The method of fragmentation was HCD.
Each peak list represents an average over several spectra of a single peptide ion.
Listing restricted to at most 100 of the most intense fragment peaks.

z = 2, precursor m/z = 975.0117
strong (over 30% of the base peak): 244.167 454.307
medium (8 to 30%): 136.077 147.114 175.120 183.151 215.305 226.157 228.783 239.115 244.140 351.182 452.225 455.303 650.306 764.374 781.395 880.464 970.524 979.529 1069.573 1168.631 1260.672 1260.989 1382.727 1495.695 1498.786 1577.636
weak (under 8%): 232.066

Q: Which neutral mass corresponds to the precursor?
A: Taking the proton mass 1.00728 off the m/z and then multiplying by 2 gives 1948.009 Da.

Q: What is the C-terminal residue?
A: Lysine, written K.

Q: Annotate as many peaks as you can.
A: {"y1": 147.114, "y2": 244.167, "y4": 454.307, "y9": 970.524, "y10": 1069.573, "y11": 1168.631, "b3": 351.182, "b4": 452.225, "b7": 781.395, "b8": 880.464, "b9": 979.529, "b14": 1495.695, "y2-H2O": 226.157, "b6-H2O": 650.306, "int(HT)": 239.115, "y4 13C": 455.303}

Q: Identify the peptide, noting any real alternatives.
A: [+43.0058]-LGHTDTLVVC[+57.0215]DAGLPIPK (99%)